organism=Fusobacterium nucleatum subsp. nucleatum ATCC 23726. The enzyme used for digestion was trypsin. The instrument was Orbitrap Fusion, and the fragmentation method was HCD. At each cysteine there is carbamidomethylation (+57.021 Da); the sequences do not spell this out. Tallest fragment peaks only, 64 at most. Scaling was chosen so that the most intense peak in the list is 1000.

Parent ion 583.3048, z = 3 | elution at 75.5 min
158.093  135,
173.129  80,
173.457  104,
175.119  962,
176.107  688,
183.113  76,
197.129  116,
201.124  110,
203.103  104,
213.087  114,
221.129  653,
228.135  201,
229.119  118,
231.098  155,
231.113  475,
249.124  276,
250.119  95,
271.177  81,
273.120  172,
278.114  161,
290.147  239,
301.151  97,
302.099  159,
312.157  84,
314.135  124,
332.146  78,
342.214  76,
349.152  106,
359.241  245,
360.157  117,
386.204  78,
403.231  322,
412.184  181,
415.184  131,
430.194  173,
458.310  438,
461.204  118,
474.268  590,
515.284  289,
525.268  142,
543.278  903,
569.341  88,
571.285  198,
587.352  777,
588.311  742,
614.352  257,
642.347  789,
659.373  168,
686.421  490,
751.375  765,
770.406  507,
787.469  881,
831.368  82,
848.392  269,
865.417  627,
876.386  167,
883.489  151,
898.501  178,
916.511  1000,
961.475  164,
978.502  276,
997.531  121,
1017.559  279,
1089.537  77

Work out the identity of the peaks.
y1 +R = 175.119, y2 +D = 290.147, y3 +I = 403.231, y4 +A = 474.268, y5 +N = 588.311, y6 +Y = 751.375, y7 +N = 865.417, y8 +L = 978.502, b3 +KGD = 301.151, b4 +E = 430.194, b5 +I = 543.278, b6 +V = 642.347, b7 +Q = 770.406, b8 +L = 883.489, b9 +N = 997.531, y1-NH3 = 158.093, y2-NH3 = 273.120, y3-NH3 = 386.204, y5-NH3 = 571.285, y7-NH3 = 848.392, y8-NH3 = 961.475, y9-NH3 = 1089.537, b4-H2O = 412.184, b5-H2O = 525.268, a5 = 515.284, a6 = 614.352, internal ID-CO = 201.124, internal VQ = 228.135, internal ID = 229.119, internal NY-CO = 250.119, internal NY = 278.114, internal GDE = 302.099, internal YNA = 349.152, internal GDEI = 415.184

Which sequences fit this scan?
KGDEIVQLNYNAIDR 99%
Probably mixed in: FTETVEVALR (2+), giving b2 = 249.124, y3 = 359.241, y4 = 458.310, y5 = 587.352, y6 = 686.421, y7 = 787.469, y8 = 916.511, y9 = 1017.559